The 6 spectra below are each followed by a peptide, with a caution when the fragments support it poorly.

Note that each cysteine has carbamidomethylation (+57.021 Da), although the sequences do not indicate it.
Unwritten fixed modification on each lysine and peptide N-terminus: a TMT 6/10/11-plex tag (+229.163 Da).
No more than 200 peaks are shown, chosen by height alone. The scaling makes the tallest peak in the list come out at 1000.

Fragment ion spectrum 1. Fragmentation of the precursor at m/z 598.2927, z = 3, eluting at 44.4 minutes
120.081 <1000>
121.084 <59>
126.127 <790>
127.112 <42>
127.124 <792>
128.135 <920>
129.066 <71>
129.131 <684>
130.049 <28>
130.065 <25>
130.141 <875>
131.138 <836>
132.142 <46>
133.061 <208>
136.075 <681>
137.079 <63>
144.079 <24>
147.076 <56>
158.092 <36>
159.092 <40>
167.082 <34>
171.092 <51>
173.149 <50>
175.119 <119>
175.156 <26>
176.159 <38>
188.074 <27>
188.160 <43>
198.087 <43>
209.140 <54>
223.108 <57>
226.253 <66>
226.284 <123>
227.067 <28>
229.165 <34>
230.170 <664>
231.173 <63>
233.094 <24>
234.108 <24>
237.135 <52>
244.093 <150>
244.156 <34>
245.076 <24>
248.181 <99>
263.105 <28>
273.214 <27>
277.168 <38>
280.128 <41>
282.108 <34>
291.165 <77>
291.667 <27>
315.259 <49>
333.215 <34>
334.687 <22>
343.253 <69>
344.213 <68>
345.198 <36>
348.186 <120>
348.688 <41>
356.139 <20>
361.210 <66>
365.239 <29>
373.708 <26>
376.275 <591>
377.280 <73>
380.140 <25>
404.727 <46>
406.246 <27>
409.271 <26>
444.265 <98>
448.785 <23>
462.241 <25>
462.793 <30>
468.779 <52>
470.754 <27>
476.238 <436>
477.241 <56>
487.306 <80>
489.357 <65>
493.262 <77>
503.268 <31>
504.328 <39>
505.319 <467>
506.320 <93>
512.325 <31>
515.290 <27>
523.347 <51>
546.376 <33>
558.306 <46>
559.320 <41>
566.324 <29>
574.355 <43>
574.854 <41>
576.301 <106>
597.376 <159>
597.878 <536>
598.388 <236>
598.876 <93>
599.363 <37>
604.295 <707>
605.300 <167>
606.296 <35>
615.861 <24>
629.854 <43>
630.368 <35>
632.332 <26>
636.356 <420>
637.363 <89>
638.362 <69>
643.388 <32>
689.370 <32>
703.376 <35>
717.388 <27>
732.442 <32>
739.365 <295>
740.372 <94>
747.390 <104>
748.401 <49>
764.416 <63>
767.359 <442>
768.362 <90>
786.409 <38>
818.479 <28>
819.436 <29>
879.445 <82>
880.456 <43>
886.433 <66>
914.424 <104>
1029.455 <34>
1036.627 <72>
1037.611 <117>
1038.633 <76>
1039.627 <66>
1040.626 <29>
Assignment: no reliable match

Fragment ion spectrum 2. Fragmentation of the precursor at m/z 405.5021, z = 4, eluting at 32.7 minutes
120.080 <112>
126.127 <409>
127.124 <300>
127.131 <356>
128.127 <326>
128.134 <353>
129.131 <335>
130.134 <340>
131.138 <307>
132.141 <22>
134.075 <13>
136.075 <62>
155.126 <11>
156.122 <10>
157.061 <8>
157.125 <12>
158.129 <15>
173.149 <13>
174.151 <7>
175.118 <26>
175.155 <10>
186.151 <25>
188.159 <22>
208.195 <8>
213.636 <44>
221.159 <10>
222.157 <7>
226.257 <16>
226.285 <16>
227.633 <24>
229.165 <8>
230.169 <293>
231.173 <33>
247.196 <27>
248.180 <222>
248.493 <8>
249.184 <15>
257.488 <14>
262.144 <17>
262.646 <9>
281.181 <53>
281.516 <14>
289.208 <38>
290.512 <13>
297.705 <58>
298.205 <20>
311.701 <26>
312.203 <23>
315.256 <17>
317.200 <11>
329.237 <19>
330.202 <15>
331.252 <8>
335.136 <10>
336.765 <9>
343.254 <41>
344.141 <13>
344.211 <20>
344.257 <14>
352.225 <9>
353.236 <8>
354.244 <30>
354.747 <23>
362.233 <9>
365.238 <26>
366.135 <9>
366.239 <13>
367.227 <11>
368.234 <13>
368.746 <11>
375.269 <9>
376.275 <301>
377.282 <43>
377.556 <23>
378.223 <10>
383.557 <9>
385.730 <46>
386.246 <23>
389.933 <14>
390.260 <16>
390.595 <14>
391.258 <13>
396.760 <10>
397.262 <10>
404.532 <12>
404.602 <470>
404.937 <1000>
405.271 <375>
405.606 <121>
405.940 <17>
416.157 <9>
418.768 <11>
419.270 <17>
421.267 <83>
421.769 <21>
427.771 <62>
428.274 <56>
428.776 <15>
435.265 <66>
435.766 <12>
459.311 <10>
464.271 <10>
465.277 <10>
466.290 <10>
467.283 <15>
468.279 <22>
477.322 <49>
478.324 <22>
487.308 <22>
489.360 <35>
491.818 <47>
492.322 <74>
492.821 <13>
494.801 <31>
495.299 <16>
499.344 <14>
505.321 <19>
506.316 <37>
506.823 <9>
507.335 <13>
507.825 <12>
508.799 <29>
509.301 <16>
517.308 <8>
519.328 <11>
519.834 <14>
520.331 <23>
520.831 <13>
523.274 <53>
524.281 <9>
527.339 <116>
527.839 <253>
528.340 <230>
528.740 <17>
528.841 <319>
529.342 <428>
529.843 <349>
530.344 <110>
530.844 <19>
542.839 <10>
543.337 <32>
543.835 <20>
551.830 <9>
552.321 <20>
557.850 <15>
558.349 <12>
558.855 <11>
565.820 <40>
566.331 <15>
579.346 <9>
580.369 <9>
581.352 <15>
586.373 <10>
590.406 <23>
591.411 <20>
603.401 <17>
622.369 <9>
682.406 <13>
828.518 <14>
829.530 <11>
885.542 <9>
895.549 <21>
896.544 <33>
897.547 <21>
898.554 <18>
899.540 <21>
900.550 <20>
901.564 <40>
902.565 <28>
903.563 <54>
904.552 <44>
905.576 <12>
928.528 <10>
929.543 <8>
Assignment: not identified

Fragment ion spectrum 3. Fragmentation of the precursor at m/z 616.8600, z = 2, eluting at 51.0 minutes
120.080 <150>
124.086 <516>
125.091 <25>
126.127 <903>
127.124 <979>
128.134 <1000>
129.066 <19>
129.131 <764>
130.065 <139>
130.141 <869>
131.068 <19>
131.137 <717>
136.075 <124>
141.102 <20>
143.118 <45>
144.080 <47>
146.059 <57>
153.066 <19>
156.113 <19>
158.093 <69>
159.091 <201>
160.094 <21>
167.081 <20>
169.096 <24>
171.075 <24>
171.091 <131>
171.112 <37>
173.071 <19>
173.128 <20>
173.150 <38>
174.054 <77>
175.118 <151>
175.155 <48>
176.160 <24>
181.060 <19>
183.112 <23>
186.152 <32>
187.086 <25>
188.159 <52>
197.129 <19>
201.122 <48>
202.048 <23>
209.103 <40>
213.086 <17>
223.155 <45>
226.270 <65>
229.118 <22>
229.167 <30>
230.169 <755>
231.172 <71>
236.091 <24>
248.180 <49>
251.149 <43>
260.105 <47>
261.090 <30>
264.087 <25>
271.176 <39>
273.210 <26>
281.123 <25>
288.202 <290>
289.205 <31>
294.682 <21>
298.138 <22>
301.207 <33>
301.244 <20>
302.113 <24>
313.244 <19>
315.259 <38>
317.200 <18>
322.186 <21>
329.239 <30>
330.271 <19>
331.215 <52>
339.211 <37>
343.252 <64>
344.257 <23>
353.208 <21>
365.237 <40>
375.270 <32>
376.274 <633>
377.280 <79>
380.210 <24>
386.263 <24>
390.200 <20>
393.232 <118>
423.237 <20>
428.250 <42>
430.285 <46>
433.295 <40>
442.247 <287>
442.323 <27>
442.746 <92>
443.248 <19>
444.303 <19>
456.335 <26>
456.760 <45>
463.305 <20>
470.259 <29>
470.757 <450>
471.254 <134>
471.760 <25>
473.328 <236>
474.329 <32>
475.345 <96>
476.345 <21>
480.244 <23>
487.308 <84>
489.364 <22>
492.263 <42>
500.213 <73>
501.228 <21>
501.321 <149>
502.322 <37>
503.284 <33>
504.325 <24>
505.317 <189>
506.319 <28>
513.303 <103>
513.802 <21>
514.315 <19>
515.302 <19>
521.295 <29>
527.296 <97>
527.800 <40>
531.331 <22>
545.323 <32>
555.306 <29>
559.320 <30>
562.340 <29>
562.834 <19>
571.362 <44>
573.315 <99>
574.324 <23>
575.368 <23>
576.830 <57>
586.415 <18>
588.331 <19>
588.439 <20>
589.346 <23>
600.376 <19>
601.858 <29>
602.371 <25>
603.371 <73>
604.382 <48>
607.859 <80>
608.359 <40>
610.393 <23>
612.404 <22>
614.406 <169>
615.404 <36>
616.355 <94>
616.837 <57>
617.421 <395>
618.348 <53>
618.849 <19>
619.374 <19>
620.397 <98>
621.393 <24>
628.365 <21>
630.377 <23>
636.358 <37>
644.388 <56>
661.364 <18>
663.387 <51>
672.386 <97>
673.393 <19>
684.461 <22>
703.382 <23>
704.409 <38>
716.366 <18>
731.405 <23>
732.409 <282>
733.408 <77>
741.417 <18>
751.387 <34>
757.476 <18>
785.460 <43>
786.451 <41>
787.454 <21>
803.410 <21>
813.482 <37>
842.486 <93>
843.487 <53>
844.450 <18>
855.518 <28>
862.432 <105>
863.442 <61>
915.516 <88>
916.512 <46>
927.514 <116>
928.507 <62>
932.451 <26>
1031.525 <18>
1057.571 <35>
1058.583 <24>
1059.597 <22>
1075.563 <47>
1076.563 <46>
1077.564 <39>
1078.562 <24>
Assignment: none found

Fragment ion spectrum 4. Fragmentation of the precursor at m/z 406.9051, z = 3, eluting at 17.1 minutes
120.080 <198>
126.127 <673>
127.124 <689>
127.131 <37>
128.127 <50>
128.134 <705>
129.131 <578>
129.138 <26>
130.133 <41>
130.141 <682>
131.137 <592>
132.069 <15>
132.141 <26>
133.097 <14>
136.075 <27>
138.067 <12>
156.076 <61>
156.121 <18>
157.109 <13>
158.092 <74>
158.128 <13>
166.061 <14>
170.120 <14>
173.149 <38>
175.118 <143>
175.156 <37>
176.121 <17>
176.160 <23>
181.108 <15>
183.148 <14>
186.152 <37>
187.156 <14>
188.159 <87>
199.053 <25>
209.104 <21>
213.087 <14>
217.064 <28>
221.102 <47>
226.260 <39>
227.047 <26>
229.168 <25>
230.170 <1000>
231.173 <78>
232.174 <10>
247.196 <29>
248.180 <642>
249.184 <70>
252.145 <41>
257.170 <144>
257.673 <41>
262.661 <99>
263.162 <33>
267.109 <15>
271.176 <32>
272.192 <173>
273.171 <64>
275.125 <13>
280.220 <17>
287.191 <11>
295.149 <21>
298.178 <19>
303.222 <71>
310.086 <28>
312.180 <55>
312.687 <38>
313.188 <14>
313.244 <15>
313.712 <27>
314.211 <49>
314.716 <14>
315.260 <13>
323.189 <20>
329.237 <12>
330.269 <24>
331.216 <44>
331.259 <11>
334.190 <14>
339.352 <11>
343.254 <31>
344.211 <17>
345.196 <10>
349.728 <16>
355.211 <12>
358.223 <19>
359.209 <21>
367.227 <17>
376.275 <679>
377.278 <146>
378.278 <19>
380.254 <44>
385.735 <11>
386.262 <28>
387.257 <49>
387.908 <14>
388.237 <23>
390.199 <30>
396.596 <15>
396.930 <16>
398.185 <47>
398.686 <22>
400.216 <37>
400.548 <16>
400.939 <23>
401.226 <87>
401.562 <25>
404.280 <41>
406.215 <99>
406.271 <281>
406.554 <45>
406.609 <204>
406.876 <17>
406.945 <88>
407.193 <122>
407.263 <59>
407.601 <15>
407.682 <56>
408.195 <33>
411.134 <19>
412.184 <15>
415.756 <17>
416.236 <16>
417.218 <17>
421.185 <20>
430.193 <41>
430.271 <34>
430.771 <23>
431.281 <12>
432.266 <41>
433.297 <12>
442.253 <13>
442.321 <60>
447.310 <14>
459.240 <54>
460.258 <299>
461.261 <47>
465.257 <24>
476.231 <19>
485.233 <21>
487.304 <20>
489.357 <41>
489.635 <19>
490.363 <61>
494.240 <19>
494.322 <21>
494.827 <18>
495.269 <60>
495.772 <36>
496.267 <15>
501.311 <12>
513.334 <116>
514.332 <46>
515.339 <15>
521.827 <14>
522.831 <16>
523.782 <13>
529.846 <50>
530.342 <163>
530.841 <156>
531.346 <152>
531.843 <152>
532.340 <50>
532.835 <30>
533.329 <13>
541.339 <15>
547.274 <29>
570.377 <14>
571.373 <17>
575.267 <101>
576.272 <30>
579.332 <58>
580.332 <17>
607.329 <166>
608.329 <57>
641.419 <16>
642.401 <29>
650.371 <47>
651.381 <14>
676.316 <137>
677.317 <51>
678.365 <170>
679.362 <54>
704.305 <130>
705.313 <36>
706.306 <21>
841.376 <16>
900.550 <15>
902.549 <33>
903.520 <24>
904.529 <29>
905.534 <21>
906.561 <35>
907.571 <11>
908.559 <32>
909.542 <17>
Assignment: none found

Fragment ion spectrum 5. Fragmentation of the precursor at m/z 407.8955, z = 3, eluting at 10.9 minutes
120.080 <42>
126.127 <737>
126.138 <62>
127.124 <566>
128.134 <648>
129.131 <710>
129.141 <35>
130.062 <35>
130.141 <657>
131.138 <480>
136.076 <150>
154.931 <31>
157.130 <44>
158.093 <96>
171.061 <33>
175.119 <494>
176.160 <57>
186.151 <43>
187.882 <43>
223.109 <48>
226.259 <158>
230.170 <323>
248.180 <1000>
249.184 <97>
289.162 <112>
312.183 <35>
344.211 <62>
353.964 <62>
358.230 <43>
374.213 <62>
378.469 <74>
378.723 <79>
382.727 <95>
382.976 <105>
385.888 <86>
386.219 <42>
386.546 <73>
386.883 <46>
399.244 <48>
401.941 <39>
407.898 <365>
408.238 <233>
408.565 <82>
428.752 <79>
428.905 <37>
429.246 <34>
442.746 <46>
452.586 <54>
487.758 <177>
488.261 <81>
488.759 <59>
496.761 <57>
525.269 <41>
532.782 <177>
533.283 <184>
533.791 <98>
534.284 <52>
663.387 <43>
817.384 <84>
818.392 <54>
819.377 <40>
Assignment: unidentified

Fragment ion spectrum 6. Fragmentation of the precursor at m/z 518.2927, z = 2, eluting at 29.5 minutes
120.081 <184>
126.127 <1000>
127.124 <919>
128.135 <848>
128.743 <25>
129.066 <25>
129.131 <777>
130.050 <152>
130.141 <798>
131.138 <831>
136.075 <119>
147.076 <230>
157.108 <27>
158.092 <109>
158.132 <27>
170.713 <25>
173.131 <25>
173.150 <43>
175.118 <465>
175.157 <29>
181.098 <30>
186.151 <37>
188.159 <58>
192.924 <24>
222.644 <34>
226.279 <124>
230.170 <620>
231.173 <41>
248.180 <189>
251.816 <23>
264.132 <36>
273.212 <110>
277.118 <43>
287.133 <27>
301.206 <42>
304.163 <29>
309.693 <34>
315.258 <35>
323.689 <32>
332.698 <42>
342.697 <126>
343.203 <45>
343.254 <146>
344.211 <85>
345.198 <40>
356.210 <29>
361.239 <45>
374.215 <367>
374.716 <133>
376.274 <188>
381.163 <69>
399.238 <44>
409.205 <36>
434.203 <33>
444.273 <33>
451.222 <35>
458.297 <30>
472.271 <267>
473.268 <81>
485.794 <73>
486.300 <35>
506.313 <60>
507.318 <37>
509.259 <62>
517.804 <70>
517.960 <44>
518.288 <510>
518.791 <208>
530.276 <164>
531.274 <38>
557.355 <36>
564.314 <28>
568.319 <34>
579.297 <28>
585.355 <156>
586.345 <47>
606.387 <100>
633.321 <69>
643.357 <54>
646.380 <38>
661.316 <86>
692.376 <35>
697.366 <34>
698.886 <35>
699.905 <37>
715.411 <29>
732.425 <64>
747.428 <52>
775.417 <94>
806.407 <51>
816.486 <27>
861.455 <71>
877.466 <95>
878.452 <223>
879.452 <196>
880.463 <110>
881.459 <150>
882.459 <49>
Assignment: no confident match

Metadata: The sample originates from Homo sapiens. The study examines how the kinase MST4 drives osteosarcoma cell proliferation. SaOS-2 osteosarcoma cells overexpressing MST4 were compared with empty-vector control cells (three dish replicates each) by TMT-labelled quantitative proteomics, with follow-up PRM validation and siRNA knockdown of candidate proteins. The sample: strain: SaOS-2; material: osteosarcoma cells; tmt mix: MST4 overexpression and empty vector control, three replicates each. Proteolysis: trypsin. Instrument: Orbitrap Fusion, HCD.